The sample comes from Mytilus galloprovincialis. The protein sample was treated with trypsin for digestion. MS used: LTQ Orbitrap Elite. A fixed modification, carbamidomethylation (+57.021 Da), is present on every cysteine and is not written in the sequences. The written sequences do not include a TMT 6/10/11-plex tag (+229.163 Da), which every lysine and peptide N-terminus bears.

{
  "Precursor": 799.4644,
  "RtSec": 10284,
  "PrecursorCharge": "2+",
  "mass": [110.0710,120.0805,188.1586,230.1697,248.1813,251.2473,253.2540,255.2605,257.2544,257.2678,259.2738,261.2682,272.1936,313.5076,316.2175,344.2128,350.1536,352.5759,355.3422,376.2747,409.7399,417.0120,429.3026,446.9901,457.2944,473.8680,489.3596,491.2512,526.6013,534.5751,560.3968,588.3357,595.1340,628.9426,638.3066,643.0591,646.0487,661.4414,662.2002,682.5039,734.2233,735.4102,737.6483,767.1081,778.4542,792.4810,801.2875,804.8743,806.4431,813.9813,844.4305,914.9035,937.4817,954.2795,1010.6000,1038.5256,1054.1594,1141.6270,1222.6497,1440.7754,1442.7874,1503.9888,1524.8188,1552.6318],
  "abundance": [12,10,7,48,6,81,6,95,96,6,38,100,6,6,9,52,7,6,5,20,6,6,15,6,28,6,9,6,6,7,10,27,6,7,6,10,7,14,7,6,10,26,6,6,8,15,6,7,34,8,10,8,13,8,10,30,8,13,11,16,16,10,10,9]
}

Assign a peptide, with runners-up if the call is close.
NIMFAMTAIK
ID confidence: secure, 99%

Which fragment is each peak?
y1	376.2747
y2	489.3596
y3	560.3968
y4	661.4414
y5	792.4810
y7	1010.6000
y8	1141.6270
b1	344.2128
b2	457.2944
b3	588.3357
b4	735.4102
b5	806.4431
b6	937.4817
b7	1038.5256
b9	1222.6497
a1	316.2175
a2	429.3026
int. MFA	350.1536
Imm-F	120.0805
cleaved tag	230.1697

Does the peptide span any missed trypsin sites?
No missed cleavages.

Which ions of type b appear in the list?
b1, b2, b3, b4, b5, b6, b7 and b9.